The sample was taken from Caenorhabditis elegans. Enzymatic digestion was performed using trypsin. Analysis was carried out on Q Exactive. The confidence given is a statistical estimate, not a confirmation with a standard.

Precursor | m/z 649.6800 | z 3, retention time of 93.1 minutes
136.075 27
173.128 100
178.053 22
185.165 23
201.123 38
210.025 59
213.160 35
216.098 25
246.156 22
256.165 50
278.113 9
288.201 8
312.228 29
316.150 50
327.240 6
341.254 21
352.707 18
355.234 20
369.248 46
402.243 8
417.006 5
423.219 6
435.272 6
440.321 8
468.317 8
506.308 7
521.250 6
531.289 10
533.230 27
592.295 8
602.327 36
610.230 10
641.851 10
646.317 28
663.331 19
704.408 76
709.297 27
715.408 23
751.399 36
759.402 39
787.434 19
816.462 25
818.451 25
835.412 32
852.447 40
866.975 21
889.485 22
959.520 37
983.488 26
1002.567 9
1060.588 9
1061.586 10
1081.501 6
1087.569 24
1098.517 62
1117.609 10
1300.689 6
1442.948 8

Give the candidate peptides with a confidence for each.
NTGTSLAGKDIANPTAFIR
ID confidence: 99%

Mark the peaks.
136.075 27 ?
173.128 100 ?
178.053 22 ?
185.165 23 ?
201.123 38 ?
210.025 59 ?
213.160 35 ?
216.098 25 b2
246.156 22 ?
256.165 50 ?
278.113 9 ?
288.201 8 y2
312.228 29 ?
316.150 50 ?
327.240 6 ?
341.254 21 ?
352.707 18 y6(2+)
355.234 20 ?
369.248 46 ?
402.243 8 ?
417.006 5 ?
423.219 6 ?
435.272 6 y3
440.321 8 ?
468.317 8 ?
506.308 7 y4
521.250 6 ?
531.289 10 ?
533.230 27 ?
592.295 8 ?
602.327 36 ?
610.230 10 ?
641.851 10 ?
646.317 28 ?
663.331 19 ?
704.408 76 y6
709.297 27 ?
715.408 23 ?
751.399 36 ?
759.402 39 ?
787.434 19 y15(2+)
816.462 25 ?
818.451 25 y7
835.412 32 ?
852.447 40 ?
866.975 21 ?
889.485 22 y8
959.520 37 ?
983.488 26 ?
1002.567 9 y9
1060.588 9 ?
1061.586 10 ?
1081.501 6 ?
1087.569 24 ?
1098.517 62 ?
1117.609 10 y10
1300.689 6 ?
1442.948 8 ?
Further peaks fit a co-eluting peptide: LVQSLLIGDDAR (2+), giving 213.160: b2, 246.156: y2, 533.230: y5, 646.317: y6, 759.402: y7, 959.520: y9, 1087.569: y10